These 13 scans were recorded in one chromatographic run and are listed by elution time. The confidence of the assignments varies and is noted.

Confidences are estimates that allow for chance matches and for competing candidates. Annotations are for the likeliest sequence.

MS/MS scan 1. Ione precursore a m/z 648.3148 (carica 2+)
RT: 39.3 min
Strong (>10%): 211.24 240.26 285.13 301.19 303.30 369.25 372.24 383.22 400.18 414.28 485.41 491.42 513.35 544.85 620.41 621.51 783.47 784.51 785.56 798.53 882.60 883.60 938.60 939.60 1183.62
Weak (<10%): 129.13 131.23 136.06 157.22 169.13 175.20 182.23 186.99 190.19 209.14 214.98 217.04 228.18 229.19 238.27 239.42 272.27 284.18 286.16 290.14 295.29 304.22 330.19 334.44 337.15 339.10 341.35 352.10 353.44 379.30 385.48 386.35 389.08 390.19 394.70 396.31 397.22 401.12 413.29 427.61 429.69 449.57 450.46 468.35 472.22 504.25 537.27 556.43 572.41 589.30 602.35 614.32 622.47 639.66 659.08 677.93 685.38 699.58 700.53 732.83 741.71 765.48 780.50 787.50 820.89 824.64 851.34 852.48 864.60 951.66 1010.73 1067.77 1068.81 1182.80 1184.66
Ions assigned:
m/z 175.20: y1 +R
m/z 303.30: y3 +AG
m/z 491.42: y5 +TS
m/z 620.41: y6 +E
m/z 783.47: y7 +Y
m/z 882.60: y8 +V
m/z 414.28: b4
m/z 513.35: b5 +V
m/z 157.22: y1-H2O
m/z 372.24: y4-H2O
m/z 602.35: y6-H2O
m/z 765.48: y7-H2O
m/z 864.60: y8-H2O
m/z 211.24: b2-H2O
m/z 396.31: b4-H2O
m/z 787.50: b7-H2O
m/z 386.35: a4
m/z 485.41: a5
m/z 639.66: prec-H2O^2
m/z 784.51: y7 iso1
Candidate: LN(deam)GQVYETSAGR (0.95) / LNGQ(deam)VYETSAGR (0.05)
The fragments leave the site open.

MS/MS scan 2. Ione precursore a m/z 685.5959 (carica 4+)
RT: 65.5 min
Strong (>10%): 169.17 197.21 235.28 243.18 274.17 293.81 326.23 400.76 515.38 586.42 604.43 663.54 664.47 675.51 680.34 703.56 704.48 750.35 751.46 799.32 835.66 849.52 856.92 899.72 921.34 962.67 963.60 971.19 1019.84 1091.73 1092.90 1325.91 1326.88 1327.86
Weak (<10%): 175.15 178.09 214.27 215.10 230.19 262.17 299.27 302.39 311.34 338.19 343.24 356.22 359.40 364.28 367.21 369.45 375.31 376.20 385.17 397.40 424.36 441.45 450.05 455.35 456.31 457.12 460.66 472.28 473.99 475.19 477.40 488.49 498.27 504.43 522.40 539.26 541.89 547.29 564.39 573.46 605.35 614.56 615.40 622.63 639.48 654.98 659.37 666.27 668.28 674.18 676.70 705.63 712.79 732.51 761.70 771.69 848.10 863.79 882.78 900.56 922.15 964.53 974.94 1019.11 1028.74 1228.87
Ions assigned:
m/z 564.39: y5
m/z 750.35: y7 +GE
m/z 849.52: y8 +V
m/z 962.67: y9 +I
m/z 1091.73: y10 +E
m/z 1228.87: y11 +H
m/z 1325.91: y12 +P
m/z 663.54: y12^2
m/z 799.32: y15^2 +GTI
m/z 921.34: y17^2 +EN(deam)
m/z 1019.11: y19^2 +PV
m/z 604.43: b5
m/z 703.56: b6 +V
m/z 899.72: b8 +PV
m/z 1028.74: b9 +E
m/z 732.51: y7-H2O
m/z 586.42: b5-H2O
m/z 675.51: y6-H2O or a6
m/z 704.48: b6 iso1
m/z 751.46: y7 iso1
m/z 900.56: b8 iso1
m/z 963.60: y9 iso1
m/z 1092.90: y10 iso1
m/z 1326.88: y12 iso1
Candidate: KNM(ox)ITVPVEN(deam)GTIPHEIVGENSTSR (0.75)

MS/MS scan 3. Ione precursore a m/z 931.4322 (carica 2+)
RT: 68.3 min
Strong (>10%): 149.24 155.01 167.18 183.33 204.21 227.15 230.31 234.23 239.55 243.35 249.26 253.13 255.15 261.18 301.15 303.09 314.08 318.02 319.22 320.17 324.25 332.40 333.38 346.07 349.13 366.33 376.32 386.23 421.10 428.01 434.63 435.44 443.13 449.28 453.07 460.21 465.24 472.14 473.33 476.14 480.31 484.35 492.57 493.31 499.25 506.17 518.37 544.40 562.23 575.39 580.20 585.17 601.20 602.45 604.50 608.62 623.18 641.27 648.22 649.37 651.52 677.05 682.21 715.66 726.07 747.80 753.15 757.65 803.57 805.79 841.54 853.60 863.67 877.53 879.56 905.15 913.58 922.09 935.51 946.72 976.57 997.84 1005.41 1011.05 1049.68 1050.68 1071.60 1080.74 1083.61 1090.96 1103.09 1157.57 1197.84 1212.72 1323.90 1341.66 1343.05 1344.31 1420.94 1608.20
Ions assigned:
m/z 204.21: y2 +GK
m/z 518.37: y5 +TVN
m/z 1049.68: y10
m/z 1212.72: y11 +Y
m/z 1341.66: y12 +E
m/z 320.17: b3 +FDG
m/z 922.09: prec-H2O^2
Candidate: FDGTVEYDESSLTVNGK via the M+1 peak (0.75)

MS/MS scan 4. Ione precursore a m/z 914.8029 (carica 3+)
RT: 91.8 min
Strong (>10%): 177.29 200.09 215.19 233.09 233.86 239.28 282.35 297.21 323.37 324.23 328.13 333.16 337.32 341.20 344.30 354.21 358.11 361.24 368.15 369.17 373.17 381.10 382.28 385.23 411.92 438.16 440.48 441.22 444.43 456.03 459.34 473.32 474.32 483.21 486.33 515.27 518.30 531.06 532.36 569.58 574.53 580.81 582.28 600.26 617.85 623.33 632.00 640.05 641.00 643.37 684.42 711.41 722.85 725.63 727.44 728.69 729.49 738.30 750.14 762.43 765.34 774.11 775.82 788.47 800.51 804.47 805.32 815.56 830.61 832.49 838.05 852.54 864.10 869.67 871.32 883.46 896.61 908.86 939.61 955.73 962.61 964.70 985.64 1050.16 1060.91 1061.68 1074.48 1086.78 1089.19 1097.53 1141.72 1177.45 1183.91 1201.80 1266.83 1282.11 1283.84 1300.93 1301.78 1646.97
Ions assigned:
m/z 385.23: y3 +PIR
m/z 486.33: y4 +T
m/z 729.49: y6 +DQ
m/z 800.51: y7 +A
m/z 871.32: y8 +A
m/z 985.64: y9 +N
m/z 1086.78: y10 +T
m/z 955.73: y18^2
m/z 358.11: b3 +GYH
m/z 832.49: b7
m/z 474.32: b8^2 +D
m/z 531.06: b9^2 +L
m/z 643.37: b11^2 +PQ
m/z 962.61: b18-H2O^2
m/z 600.26: b5-H2O or y11^2
m/z 908.86: prec-H2O^3
Candidate: GYHIM(ox)LTDLPQGVTLTNAADQTPIR via the M+1 peak (0.99)

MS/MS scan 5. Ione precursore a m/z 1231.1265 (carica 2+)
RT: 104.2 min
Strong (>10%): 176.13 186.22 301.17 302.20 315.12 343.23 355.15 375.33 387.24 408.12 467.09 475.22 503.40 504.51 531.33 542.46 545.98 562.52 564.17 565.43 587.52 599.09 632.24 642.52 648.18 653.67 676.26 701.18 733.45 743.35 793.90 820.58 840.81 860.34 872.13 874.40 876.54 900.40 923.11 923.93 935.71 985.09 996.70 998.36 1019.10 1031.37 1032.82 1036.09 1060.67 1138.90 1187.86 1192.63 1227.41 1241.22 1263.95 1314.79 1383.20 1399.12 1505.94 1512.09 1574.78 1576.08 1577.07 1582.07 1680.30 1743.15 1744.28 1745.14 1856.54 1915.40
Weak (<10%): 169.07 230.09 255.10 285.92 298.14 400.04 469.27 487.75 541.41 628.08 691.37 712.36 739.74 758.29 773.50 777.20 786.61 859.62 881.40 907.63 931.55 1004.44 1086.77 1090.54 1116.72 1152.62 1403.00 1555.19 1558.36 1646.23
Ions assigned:
m/z 531.33: y5
m/z 733.45: y7 +SD
m/z 820.58: y8 +S
m/z 1032.82: y10 +LV
m/z 739.74: y14^2
m/z 1574.78: y15 +P
m/z 1743.15: y17 +PA
m/z 872.13: y17^2
m/z 628.08: y6-H2O
Candidate: TLEGFGLPAPVAQM(ox)LVSSDEGVAR via the M+1 peak (0.70)

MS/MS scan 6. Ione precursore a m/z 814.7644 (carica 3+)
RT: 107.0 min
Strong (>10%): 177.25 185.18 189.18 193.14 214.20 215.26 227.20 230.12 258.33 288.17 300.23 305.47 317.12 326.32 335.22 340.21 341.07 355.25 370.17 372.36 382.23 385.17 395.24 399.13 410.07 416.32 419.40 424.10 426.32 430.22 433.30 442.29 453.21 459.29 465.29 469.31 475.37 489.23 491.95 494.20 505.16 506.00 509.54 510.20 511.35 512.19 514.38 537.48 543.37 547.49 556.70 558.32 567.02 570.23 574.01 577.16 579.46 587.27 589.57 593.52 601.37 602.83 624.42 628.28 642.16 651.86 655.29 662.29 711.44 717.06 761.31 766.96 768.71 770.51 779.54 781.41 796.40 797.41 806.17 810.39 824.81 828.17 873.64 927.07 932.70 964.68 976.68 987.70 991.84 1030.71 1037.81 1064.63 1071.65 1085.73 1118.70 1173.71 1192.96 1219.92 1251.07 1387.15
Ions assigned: -
Candidate: not identified

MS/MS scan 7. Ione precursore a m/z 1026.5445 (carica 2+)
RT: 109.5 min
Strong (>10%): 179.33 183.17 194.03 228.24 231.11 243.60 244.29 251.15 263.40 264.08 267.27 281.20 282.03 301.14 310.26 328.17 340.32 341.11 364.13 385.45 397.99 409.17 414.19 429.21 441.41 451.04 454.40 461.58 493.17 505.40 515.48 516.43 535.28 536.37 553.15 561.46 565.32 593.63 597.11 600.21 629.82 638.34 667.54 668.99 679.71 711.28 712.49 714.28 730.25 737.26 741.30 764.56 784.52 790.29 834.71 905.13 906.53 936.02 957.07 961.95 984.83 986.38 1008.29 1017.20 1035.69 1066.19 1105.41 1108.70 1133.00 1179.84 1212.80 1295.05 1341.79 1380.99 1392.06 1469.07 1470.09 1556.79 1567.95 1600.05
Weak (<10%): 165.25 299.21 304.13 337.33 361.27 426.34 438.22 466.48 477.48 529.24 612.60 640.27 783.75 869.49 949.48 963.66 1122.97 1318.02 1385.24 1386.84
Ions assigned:
m/z 385.45: y3 +PLR
m/z 783.75: y7
m/z 593.63: y11^2
m/z 1469.07: y14 +PDA
m/z 244.29: b2 +DQ
m/z 454.40: b4 +PI
m/z 963.66: b9
m/z 565.32: b5-H2O
m/z 426.34: a4
m/z 1017.20: prec-H2O^2
m/z 1470.09: y14 iso1
Candidate: DQPIEPDAPAAYLATLPLR via the M+1 peak (0.40)

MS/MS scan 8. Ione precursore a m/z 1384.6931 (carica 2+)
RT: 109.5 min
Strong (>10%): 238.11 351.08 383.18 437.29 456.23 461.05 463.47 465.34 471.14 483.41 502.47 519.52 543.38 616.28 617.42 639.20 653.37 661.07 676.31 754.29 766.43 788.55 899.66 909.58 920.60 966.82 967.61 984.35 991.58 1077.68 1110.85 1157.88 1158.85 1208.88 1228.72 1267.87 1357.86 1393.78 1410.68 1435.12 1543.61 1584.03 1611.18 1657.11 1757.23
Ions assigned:
m/z 1157.88: y11
m/z 1228.72: y12 +A
m/z 1357.86: y13 +E
m/z 1584.03: y15 +IL
m/z 899.66: b11
m/z 1611.18: b18
m/z 766.43: b10-H2O
m/z 1393.78: b16-NH3
Candidate: LGAGDAGGNADITAILEAPSIEDAEVAAR via the M+1 peak (0.60)

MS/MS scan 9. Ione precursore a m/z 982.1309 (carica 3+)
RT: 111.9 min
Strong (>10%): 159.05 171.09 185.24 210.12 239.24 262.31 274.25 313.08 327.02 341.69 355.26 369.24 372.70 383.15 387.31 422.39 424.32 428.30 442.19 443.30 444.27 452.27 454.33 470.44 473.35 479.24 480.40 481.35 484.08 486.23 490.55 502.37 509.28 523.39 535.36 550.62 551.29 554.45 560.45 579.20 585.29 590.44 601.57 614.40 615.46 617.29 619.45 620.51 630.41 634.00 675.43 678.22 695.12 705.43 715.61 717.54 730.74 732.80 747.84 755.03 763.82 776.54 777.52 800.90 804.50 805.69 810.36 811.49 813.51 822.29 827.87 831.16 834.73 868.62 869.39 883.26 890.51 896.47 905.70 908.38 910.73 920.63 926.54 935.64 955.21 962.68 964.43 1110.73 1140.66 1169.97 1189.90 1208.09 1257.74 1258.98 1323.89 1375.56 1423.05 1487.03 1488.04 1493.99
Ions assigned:
m/z 262.31: y2 +DK
m/z 313.08: y5^2 +YSL
m/z 955.21: y18^2
m/z 502.37: b5
m/z 777.52: b7 +FK
m/z 755.03: b15^2
m/z 920.63: b18^2 +GC(cam)N
m/z 964.43: b19^2 +S
m/z 905.70: y17^2 or b9
Candidate: TVSLTFKAGQVGGFDGC(cam)NSFGGEYSLDK via the M+3 peak (0.55)

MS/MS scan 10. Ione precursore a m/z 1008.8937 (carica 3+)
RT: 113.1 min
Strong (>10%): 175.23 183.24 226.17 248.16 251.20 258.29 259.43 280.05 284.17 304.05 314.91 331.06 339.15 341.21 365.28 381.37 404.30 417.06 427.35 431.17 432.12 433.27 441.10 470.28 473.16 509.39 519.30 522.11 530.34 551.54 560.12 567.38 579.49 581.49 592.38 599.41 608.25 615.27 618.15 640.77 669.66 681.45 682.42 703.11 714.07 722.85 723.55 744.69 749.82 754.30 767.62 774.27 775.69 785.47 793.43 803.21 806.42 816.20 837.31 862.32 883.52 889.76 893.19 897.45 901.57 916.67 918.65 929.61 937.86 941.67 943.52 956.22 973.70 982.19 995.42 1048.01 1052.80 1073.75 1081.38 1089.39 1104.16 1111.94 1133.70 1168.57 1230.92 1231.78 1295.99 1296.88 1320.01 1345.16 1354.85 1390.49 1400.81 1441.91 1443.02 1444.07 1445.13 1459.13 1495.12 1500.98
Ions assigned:
m/z 175.23: y1 +R
m/z 304.05: y2 +E
m/z 519.30: y4 +SK
m/z 427.35: b4
m/z 883.52: b10
m/z 1168.57: b13 +GVE
m/z 806.42: b17^2
m/z 1296.88: b26^2
Candidate: DIVVGGAGLTGVELVTELAQRAELLSKER via the M+1 peak (0.25) / DIVVGGAGLTGVELVTELAQ(deam)RAELLSKER (0.05)
Deamidation and a 13C precursor both add about 1 Da.

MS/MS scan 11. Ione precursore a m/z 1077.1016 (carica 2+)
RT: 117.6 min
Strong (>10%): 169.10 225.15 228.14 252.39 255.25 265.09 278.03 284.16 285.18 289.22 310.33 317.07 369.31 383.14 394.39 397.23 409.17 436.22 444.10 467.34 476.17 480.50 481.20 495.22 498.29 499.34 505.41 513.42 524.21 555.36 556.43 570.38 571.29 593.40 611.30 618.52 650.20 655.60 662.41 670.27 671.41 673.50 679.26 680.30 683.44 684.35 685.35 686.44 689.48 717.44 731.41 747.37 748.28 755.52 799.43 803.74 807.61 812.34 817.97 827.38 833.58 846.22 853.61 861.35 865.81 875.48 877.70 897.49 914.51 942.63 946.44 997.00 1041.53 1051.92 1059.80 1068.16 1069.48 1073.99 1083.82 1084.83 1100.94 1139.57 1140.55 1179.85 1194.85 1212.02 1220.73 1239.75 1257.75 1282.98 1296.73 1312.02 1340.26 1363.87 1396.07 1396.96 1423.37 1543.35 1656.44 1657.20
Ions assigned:
m/z 555.36: y5
m/z 683.44: y6 +Q
m/z 897.49: y8 +VD
m/z 997.00: y9 +V
m/z 1083.82: y10 +S
m/z 1212.02: y11 +Q
m/z 1282.98: y12 +A
m/z 1396.07: y13 +L
m/z 1543.35: y14 +F
m/z 1656.44: y15 +L
m/z 169.10: b2 +PA
m/z 284.16: b3 +D
m/z 397.23: b4 +L
m/z 498.29: b5 +T
m/z 611.30: b6 +L
m/z 942.63: b9 +FLA
m/z 480.50: b5-H2O
m/z 593.40: b6-H2O
m/z 853.61: b8-H2O
m/z 369.31: a4 or y3-H2O
m/z 1068.16: prec-H2O^2
m/z 499.34: b5 iso1
m/z 1084.83: y10 iso1
m/z 1396.96: y13 iso1
Candidate: PADLTLFLAQSVVDQPALVR (0.99)

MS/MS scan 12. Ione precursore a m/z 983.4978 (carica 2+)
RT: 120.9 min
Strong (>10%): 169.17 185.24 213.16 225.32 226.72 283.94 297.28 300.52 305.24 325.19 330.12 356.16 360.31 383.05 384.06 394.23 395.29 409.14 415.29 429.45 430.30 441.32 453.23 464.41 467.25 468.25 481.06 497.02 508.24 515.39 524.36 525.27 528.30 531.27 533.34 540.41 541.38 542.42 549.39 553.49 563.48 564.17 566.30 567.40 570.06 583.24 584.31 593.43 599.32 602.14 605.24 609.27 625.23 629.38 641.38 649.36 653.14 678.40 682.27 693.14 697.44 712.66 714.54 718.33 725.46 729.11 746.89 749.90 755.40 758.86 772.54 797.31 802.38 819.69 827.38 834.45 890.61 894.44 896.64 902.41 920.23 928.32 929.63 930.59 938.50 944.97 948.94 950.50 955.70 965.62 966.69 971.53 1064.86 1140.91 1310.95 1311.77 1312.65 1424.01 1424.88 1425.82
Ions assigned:
m/z 540.41: y4
m/z 896.64: y8
m/z 1424.01: y13
m/z 213.16: b2 +VL
m/z 429.45: b4 +TD
m/z 542.42: b5 +I
m/z 524.36: b5-H2O
m/z 185.24: a2
m/z 1140.91: b11 or y10
m/z 1310.95: b13 or y12
Candidate: VLTDILGLEDALGDMDFK via the M+1 peak (0.55)

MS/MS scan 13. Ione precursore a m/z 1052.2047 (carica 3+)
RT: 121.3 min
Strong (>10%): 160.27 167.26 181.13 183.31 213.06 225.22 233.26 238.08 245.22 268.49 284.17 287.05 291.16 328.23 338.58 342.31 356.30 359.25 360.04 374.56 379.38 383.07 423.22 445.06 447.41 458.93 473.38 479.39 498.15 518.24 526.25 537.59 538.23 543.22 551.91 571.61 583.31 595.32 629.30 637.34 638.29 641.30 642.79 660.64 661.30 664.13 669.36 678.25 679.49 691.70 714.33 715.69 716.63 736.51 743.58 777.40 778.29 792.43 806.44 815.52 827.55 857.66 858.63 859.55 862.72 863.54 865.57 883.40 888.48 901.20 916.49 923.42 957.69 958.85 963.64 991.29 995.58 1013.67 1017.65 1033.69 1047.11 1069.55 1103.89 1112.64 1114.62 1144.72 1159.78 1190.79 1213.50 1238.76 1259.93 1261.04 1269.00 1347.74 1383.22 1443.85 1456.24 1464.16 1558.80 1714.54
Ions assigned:
m/z 181.13: y3^2 +GER
m/z 792.43: y7
m/z 1017.65: y9 +QP
m/z 595.32: y11^2 +TA
m/z 857.66: y17^2
m/z 641.30: b6
m/z 883.40: b18^2
m/z 1033.69: b21^2 +QAT
m/z 1069.55: b22^2 +A
m/z 1259.93: b25^2 +QPR
m/z 287.05: y2-NH3
m/z 777.40: b15^2 or y23^3
Candidate: IQEAQAALSRAQGDLAAAQATAQPRSMGGER via the M+1 peak (0.25)

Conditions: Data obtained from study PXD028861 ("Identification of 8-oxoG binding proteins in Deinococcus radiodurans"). Taxonomy: Deinococcus radiodurans R1 = ATCC 13939 = DSM 20539. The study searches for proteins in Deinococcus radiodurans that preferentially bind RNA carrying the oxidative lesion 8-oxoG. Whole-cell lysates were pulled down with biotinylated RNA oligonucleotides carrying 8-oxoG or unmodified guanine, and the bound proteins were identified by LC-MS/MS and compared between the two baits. Experimental condition: strain: R1 (ATCC 13939); material: whole-cell lysate; genotype: wild type; treatment: 8-oxoG-modified RNA bait; medium: TGY; time: harvested at OD600 0.8; extract: RNA affinity pull-down eluate. Protease: trypsin. Fragmentation used: HCD. Expect fragment mass errors of up to 0.5 m/z.